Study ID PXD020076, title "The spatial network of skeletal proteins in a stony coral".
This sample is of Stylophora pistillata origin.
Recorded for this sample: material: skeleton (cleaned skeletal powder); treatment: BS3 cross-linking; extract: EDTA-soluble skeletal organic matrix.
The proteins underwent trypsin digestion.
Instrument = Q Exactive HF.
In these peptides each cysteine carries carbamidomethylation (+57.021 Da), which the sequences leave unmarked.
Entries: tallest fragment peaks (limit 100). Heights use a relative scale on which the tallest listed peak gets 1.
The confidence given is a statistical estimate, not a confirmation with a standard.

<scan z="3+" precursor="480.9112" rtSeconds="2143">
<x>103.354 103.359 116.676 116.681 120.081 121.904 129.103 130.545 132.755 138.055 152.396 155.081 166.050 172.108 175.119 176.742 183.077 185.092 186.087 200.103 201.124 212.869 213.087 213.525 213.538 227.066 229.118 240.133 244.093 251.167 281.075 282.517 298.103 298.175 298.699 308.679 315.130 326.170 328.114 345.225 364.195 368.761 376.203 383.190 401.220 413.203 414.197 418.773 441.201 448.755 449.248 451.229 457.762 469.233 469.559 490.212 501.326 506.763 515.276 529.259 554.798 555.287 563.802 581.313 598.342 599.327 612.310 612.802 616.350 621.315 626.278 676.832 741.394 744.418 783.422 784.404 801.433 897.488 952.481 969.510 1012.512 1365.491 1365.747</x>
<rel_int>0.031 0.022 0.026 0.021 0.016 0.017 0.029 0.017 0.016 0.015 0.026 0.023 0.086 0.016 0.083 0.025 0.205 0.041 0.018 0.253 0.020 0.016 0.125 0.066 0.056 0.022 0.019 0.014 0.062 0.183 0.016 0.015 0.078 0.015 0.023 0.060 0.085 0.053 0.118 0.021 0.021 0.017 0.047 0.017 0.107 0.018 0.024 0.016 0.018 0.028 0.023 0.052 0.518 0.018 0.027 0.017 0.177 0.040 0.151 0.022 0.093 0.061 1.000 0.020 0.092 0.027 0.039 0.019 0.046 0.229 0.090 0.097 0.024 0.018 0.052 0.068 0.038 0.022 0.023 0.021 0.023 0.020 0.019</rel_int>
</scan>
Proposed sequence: AQDPDIGQN[+0.9840]GRLR (prob. 75%); AQDPDIGQN[+0.9840]GRIR (prob. 25%)
The I/L forms fit the peaks equally well.
Observed mass: 1439.712 Da
Annotation for the leading candidate:
* 563.802 = y10^2+
* 457.762 = y8^2+
* 200.103 = b2
* 621.315 = y11^2+
* 183.077 = b2-NH3
* 251.167 = y4^2+
* 501.326 = y4
* 515.276 = y9^2+
* 213.087 = DP internal
* 328.114 = DPD internal
* 401.220 = y7^2+
* 676.832 = y12-NH3^2+
* 554.798 = y10-H2O^2+
* 626.278 = PDIGQN[+0.9840] internal
* 315.130 = b3
* 175.119 = y1
* 298.103 = b3-NH3
* 784.404 = y7-NH3
* 244.093 = QD internal
* 555.287 = y10-NH3^2+
* 308.679 = y5^2+
* 326.170 = PDI internal
* 376.203 = y10^3+
* 616.350 = y5
* 185.092 = DP-CO internal
* 506.763 = y9-NH3^2+
* 612.310 = y11-H2O^2+
* 801.433 = y7
* 599.327 = y5-NH3
* 414.197 = DIGQ internal
* 449.248 = y8-NH3^2+
* 1012.512 = y9-NH3
* 897.488 = y8-NH3
* 364.195 = y6-NH3^2+
* 201.124 = DI-CO internal
* 612.802 = y11-NH3^2+
* 229.118 = DI internal
* 744.418 = y6
* 441.201 = DPDI internal
* 186.087 = GQ internal
* 383.190 = PDIG internal
* 172.108 = a2